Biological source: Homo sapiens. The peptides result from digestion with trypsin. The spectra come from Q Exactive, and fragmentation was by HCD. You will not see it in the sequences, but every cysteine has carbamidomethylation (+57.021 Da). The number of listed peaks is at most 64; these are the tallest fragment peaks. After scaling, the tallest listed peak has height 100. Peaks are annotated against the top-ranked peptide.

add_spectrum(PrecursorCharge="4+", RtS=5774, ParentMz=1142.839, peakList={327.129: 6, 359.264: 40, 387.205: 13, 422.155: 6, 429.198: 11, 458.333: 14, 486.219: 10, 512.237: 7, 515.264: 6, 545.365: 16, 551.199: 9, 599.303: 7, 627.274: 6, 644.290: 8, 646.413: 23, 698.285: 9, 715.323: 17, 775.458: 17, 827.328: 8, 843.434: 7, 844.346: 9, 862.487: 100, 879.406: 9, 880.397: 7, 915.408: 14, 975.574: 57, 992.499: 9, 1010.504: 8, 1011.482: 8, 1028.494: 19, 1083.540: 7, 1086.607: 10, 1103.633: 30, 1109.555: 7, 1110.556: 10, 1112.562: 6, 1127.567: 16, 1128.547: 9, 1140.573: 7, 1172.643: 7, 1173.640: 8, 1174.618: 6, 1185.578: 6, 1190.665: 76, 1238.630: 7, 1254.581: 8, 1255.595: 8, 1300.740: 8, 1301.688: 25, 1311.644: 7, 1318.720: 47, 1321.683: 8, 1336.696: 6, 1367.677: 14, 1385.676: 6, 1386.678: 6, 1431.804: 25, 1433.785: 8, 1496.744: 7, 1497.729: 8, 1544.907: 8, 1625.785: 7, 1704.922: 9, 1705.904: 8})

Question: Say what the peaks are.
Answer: y3 (359.26) | y4 (458.33) | y5 (545.37) | y6 (646.41) | y7 (775.46) | y8 (862.49) | y9 (975.57) | y10 (1103.63) | y11 (1190.67) | y12 (1318.72) | y13 (1431.80) | y14 (1544.91) | y15 (1704.92) | b4 (429.20) | b6 (644.29) | b7 (715.32) | b9 (915.41) | b10 (1028.49) | b11 (1127.57) | b14 (1497.73) | b23^2 (1311.64) | b28^2 (1625.79) | y10-NH3 (1086.61) | y11-H2O (1172.64) | y11-NH3 (1173.64) | y12-NH3 (1301.69) | b5-H2O (512.24) | b8-NH3 (827.33) | b11-H2O (1109.56) | b18-NH3^2 (992.50) | internal ICL (387.21) | internal YEE (422.16) | internal QEID (486.22) | internal CLLQ (515.26) | internal YEEE (551.20) | b11-H2O iso1 (1110.56)

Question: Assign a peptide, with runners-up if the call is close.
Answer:
* ADLETNAEALVQEIDFLKSLYEEEICLLQSQISETSVIVK	0.99

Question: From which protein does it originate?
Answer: Keratin, type II cuticular Hb2 (KRT82, Q9NSB4), residues 237 to 276.

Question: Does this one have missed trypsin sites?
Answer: Count: 1. Location: after K18.

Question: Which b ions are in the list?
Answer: b4, b6, b7, b9, b10, b11, b14, b23 and b28.